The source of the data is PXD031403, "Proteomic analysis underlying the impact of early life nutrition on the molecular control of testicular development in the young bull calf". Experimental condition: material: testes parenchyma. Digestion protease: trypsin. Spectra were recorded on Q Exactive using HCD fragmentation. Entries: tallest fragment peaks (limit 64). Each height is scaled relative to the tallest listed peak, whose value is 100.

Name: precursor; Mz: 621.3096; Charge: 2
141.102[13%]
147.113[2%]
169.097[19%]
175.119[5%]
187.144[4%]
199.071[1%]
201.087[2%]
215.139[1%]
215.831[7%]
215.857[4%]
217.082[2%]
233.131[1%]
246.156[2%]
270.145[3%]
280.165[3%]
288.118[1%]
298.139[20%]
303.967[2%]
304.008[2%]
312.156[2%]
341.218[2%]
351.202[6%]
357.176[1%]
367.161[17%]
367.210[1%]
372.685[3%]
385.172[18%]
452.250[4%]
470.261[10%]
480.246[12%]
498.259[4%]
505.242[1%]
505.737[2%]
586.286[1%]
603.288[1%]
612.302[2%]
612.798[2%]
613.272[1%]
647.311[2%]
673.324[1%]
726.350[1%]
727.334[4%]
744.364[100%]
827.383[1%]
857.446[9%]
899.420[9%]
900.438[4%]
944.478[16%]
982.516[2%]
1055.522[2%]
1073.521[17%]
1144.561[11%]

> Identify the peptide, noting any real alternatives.
PAESIPNTQER (firm, 99%)

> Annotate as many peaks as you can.
175.119 y1, 647.311 y5, 744.364 y6, 372.685 y6++, 857.446 y7, 944.478 y8, 1073.521 y9, 1144.561 y10, 169.097 b2, 298.139 b3, 385.172 b4, 498.259 b5, 726.350 y6-H2O, 727.334 y6-NH3, 367.161 b4-H2O, 480.246 b5-H2O, 141.102 a2, 270.145 a3, 357.176 a4, 470.261 a5, 612.302 parent-H2O++, 612.798 parent-NH3++, 199.071 internal ES-H2O, 201.087 internal AE, 217.082 internal ES, 288.118 internal AES